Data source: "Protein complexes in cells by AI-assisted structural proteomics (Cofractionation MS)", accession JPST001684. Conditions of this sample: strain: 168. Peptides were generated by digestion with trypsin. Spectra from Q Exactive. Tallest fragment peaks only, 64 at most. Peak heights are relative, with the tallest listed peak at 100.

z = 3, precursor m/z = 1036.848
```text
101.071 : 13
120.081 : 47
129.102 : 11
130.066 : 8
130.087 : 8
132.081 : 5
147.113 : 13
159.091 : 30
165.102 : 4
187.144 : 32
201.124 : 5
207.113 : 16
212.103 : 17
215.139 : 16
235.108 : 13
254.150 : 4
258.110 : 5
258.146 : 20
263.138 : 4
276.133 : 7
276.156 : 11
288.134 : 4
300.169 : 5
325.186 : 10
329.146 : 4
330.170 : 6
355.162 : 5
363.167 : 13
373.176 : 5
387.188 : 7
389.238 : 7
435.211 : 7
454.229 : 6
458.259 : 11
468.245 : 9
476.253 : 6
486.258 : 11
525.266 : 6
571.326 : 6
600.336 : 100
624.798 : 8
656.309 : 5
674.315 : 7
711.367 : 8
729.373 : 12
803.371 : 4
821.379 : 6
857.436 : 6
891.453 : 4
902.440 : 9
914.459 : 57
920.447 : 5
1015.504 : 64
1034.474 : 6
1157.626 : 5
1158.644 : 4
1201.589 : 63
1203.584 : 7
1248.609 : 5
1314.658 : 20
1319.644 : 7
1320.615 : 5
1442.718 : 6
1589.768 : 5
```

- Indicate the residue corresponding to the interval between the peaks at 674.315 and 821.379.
  The residue mass of phenylalanine (F) is 147.068, which matches the gap of 147.064.

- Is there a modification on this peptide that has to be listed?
  No modifications to list.

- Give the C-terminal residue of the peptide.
  K = lysine.

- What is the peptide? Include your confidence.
    TLDGVGMFVEQAALSFQLWTGQEPNIEK - 99%

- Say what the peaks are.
    101.071 immonium Q
  120.081 immonium F
  129.102 y1-18
  130.066 y2-17^2+
  130.087 y1-17
  147.113 y1
  159.091 immonium W
  187.144 a2
  201.124 int(LS)
  207.113 int(SF-28)
  212.103 int(PN)
  215.139 b2
  235.108 int(SF)
  258.110 int(EQ)
  258.146 y2-18
  276.133 int(FQ)
  276.156 y2
  288.134 int(WT)
  300.169 int(LW)
  325.186 int(PNI)
  329.146 int(EQA)
  330.170 b3
  355.162 int(QEP)
  363.167 int(SFQ)
  387.188 b4
  389.238 y3
  454.229 int(EPNI)
  458.259 a5
  468.245 b5-18
  476.253 int(LSFQ)
  486.258 b5
  525.266 b6-18
  600.336 y5
  656.309 b7-18
  674.315 b7
  711.367 y6-18
  729.373 y6
  803.371 b8-18
  821.379 b8
  857.436 y7
  902.440 b9-18
  914.459 y8
  920.447 b9
  1015.504 y9
  1201.589 y10
  1248.609 b12
  1314.658 y11
  1319.644 b13
  1442.718 y12
  1589.768 y13

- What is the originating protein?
  Shikimate dehydrogenase (NADP(+)) (aroE, P54374), residues 239 to 266.

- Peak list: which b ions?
  b2, b3, b4, b5, b7, b8, b9, b12 and b13.